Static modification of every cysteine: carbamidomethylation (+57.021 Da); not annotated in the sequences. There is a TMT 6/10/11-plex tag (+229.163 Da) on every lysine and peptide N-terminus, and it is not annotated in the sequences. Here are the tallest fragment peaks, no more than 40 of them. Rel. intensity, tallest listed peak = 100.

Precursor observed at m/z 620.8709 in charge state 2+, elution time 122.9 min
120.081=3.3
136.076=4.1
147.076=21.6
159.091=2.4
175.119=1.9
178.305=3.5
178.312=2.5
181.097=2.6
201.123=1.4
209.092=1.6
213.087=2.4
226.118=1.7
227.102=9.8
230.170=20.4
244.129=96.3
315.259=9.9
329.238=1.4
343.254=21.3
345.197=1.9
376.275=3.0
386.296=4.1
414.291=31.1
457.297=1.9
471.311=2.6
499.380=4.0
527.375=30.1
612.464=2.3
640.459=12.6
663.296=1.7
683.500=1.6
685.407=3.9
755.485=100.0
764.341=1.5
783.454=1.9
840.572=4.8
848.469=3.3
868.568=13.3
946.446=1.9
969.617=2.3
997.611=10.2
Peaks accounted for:
147.076,y1 +Q
244.129,y2 +P
343.254,b1 +I
414.291,b2 +A
527.375,b3 +I
640.459,b4 +L
755.485,b5 +D
868.568,b6 +I
997.611,b7 +E
226.118,y2-H2O
227.102,y2-NH3
315.259,a1
386.296,a2
499.380,a3
612.464,a4
840.572,a6
969.617,a7
230.170,tag ion
Proposed peptides:
1) IAILDIEPQ 0.99
Formula: C54[13C]4H98N11[15N]O17; Calculated mass: 1239.7277 Da; Mass error: -0.4 ppm; Bonds covered: 8 of 8; Source protein: 55 kDa erythrocyte membrane protein (Mpp1, P70290); Protein positions: 375-383; Species: Mus musculus; Observed mass: 1239.727 Da; Cleavage: one end was not made by the enzyme; Stretches of unproven order: none

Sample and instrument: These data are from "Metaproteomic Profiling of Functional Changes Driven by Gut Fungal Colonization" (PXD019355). Sample from Mus musculus. Jejunal tissue lysed by bead-beating, trypsin digested, TMT 6-plex labelled, C18 nanoLC 120 min gradient, Orbitrap Fusion Lumos with MS2 and MS3 (SPS) acquisition. Conditions of this sample: material: jejunal tissue. Enzyme used for proteolysis: trypsin. Tandem mass spectra were obtained on Orbitrap Fusion Lumos by means of HCD fragmentation.